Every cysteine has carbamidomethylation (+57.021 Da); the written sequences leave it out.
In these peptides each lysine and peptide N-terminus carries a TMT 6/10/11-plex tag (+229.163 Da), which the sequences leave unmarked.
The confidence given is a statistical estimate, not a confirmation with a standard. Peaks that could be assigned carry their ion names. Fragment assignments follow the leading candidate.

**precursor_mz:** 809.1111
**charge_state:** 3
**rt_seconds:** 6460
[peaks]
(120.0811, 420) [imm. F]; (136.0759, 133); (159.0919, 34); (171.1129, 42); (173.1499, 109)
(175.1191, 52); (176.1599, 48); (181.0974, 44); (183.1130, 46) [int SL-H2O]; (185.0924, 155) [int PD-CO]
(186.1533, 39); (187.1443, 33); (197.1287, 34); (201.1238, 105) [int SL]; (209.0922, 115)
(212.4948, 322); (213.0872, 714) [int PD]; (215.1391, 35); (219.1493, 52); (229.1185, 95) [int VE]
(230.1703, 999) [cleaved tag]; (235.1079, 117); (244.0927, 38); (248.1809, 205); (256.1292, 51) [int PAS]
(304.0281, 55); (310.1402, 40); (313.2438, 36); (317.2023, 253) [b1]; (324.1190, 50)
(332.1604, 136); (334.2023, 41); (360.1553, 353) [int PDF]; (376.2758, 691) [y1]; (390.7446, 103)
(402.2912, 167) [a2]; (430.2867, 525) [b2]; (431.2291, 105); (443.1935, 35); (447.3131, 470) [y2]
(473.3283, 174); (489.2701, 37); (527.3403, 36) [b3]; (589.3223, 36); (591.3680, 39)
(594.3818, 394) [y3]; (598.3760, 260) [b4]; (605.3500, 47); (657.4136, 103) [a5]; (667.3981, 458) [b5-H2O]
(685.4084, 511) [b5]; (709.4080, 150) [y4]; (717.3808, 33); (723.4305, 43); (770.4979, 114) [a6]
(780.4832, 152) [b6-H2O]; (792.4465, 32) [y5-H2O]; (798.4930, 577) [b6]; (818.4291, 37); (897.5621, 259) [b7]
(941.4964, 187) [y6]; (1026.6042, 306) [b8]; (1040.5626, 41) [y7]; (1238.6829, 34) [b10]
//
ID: SLPASLVEPDFVMTDFAK
Estimated confidence: 99%
PTMs: only the fixed ones
Elemental formula: C106[13C]8H179N21[15N]2O32S
Calculated mass: 2424.3016 Da
Intensity explained: 78%
Protein: Ubiquitin-like modifier-activating enzyme 1 (Uba1, Q02053)
Protein positions: 305-322
Measured neutral mass: 2424.311 Da

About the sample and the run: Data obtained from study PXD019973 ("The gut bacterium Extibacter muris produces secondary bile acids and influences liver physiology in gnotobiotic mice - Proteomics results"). The material is from Mus musculus. Sample details: material: liver. The sample was digested using trypsin. What were the spectra measured on? Q Exactive HF.